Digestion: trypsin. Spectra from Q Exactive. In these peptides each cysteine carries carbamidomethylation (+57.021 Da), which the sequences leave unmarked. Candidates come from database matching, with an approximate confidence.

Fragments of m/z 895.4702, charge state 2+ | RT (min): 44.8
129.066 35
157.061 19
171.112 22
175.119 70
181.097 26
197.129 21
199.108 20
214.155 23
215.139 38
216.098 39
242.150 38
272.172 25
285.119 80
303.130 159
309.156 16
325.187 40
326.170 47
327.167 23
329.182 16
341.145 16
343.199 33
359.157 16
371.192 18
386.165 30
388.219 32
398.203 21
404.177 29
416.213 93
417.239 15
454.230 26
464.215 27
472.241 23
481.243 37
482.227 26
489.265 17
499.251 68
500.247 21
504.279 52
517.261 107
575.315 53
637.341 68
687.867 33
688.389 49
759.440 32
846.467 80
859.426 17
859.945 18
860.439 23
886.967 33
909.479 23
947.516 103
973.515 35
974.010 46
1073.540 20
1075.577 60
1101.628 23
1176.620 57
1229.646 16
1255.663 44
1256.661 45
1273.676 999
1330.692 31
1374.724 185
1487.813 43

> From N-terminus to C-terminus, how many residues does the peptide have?
Peptide length = 17 residues.

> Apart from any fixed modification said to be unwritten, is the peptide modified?
No modifications to list.

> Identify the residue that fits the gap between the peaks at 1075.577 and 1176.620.
Here the gap is 101.043, a match for threonine (T) with its residue mass of 101.048.

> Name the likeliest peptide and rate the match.
SSQLTPTQTSALASLER (prob. 99%)

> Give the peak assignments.
y1 = 175.119, y4 = 504.279, y5 = 575.315, y7 = 759.440, y8 = 846.467, y9 = 947.516, y10 = 1075.577, y11 = 1176.620, y12 = 1273.676, y12 2+ = 637.341, y13 = 1374.724, y13 2+ = 687.867, y14 = 1487.813, b3 = 303.130, b4 = 416.213, b5 = 517.261, y12-H2O = 1255.663, y12-NH3 = 1256.661, b2-H2O = 157.061, b3-H2O = 285.119, b4-H2O = 398.203, b5-H2O = 499.251, a4 = 388.219, a5 = 489.265, TP-CO internal = 171.112, TP-H2O internal = 181.097, LT-H2O internal = 197.129, TP internal = 199.108, QL-CO internal = 214.155, LT internal = 215.139, SQ internal = 216.098, QL internal = 242.150, PTQ-H2O internal = 309.156, QLT-H2O internal = 325.187, PTQ internal = 327.167, SQL internal = 329.182, QLT internal = 343.199

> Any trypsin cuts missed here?
There are none.